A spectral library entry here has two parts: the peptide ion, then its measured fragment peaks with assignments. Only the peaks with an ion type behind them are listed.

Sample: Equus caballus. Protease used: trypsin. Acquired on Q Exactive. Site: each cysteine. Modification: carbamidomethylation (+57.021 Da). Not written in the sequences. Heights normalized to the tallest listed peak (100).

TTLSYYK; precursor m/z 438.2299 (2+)
(129.103,68) [y1-H2O]
(130.087,86) [y1-NH3]
(136.076,100) [imm. Y]
(147.113,39) [y1]
(173.129,8) [LS-CO internal]
(175.108,32) [a2]
(183.113,4) [LS-H2O internal]
(185.092,14) [b2-H2O]
(187.145,12) [TL-CO internal]
(197.129,4) [TL-H2O internal]
(201.124,13) [LS internal]
(203.103,16) [b2]
(215.139,7) [TL internal]
(223.108,13) [SY-CO internal]
(251.103,12) [SY internal]
(284.161,4) [TLS-H2O internal]
(292.166,6) [y2-H2O]
(302.172,4) [TLS internal]
(310.177,37) [y2]
(346.177,12) [LSY-H2O internal]
(364.186,4) [LSY internal]
(473.241,10) [y3]
(560.272,21) [y4]
(673.358,11) [y5]
(774.404,5) [y6]
Match probability: 0.99

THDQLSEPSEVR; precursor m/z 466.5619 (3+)
(102.056,47) [imm. E]
(110.072,41) [imm. H]
(157.097,11) [PS-CO internal]
(158.093,6) [y1-NH3]
(175.119,41) [y1]
(185.092,6) [PS internal]
(189.087,5) [SE-CO internal]
(199.072,19) [SE-H2O internal]
(211.119,5) [a2]
(217.082,17) [SE internal]
(239.114,48) [b2]
(244.093,9) [DQ internal]
(253.093,8) [HD internal]
(257.161,9) [y2-NH3]
(274.188,46) [y2]
(294.161,25) [y5++]
(296.125,7) [SEP-H2O internal]
(314.135,6) [SEP internal]
(336.130,10) [b3-H2O]
(354.141,31) [b3]
(381.152,6) [HDQ internal]
(403.231,9) [y3]
(454.204,6) [a4]
(472.252,6) [y4-H2O]
(482.200,46) [b4]
(490.263,53) [y4]
(567.289,6) [a5]
(569.306,9) [y5-H2O]
(587.316,100) [y5]
(595.284,13) [b5]
(664.307,11) [b6-H2O]
(682.317,5) [b6]
(698.347,5) [y6-H2O]
(716.355,7) [y6]
(803.389,6) [y7]
Match probability: 0.99

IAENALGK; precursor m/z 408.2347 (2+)
(102.055,12) [imm. E]
(129.103,100) [y1-H2O]
(130.087,22) [y1-NH3]
(147.113,37) [y1]
(157.134,30) [a2]
(185.129,14) [b2]
(186.124,9) [y2-H2O]
(204.135,31) [y2]
(297.120,8) [AEN-H2O internal]
(299.172,8) [NAL internal]
(300.192,12) [y3-NH3]
(315.130,33) [AEN internal]
(317.219,17) [y3]
(386.167,19) [AENA internal]
(388.255,8) [y4]
(502.298,10) [y5]
(613.333,6) [y6-H2O]
(631.343,11) [y6]
(702.381,24) [y7]
Match probability: 0.99

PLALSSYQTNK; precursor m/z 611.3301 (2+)
(101.072,14) [imm. Q]
(129.103,67) [y1-H2O]
(130.087,19) [y1-NH3]
(136.076,100) [imm. Y]
(147.113,34) [y1]
(183.150,95) [a2]
(211.144,44) [b2]
(261.156,13) [y2]
(282.182,37) [b3]
(362.204,16) [y3]
(827.391,12) [y7]
(940.472,13) [y8]
(1011.507,14) [y9]
Match probability: 0.99

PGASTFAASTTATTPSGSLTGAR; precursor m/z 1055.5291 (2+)
(155.082,60) [b2]
(175.119,40) [y1]
(198.124,10) [a3]
(226.119,100) [b3]
(295.141,47) [b4-H2O]
(313.151,60) [b4]
(396.189,43) [b5-H2O]
(414.198,22) [b5]
(533.272,23) [a6]
(543.256,21) [b6-H2O]
(561.269,27) [b6]
(614.293,20) [b7-H2O]
(632.305,17) [b7]
(703.338,14) [b8]
(845.449,97) [y9]
(946.500,30) [y10]
(1047.543,55) [y11]
(1118.583,64) [y12]
(1219.634,69) [y13]
(1320.679,64) [y14]
(1407.707,100) [y15]
(1478.748,86) [y16]
(1549.783,57) [y17]
(1797.888,15) [y19]
Match probability: 0.99